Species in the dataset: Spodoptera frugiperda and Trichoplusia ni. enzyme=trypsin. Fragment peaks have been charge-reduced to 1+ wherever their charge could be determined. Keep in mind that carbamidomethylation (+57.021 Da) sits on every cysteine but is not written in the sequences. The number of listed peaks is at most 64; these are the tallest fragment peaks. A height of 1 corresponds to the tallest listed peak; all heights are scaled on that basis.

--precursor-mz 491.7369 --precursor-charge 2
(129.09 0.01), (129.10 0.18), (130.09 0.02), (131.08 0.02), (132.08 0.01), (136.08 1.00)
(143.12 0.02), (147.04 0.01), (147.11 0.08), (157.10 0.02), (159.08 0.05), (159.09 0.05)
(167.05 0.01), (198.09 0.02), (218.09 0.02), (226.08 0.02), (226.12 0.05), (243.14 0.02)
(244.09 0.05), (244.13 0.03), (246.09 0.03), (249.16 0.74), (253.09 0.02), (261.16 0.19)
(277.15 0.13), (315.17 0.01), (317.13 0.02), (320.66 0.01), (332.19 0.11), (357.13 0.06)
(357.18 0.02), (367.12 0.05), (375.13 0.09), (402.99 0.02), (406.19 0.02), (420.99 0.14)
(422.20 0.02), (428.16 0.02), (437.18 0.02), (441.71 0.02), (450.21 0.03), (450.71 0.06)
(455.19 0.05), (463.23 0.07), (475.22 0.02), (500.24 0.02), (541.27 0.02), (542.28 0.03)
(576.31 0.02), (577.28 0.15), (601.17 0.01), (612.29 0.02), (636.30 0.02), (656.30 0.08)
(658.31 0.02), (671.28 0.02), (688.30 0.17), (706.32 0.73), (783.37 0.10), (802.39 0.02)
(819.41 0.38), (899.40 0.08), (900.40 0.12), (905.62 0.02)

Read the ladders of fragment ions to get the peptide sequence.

The 2+ precursor at m/z 491.7369 corresponds to a neutral mass of 981.459 Da.

y series, reading in from the C-terminus, initial value water plus a proton (19.018):
y1 147.11: +128.09 = K
y2 261.16: +114.05 = N
y3 332.19: +71.03 = A
y4 463.23: +131.04 = M
y5 577.28: +114.05 = N
y6 706.32: +129.04 = E
y7 819.41: +113.09 = L/I
Delta mass, final y ion to intact peptide (MH+): 163.06 = Y

The b ladder begins at 1.007 (a proton) and is read from the N-terminus:
b2 277.15: +276.14 = a mass that would fit L/I + Y
b3 406.19: +129.04 = E

Result: YLENMANK, 981.459 Da (calculated). Caveat: nothing in these steps tells L from I.

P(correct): 99%
Ions assigned: 129.10 y1-H2O, 130.09 y1-NH3, 136.08 immonium Y, 147.11 y1, 218.09 internal-NM-CO, 226.08 internal-EN-H2O, 244.09 internal-EN, 244.13 y2-NH3, 246.09 internal-NM, 249.16 a2, 261.16 y2, 277.15 b2, 315.17 y3-NH3, 317.13 internal-NMA, 332.19 y3, 357.18 internal-LEN, 406.19 b3, 463.23 y4, 577.28 y5, 688.30 y6-H2O, 706.32 y6, 802.39 y7-NH3, 819.41 y7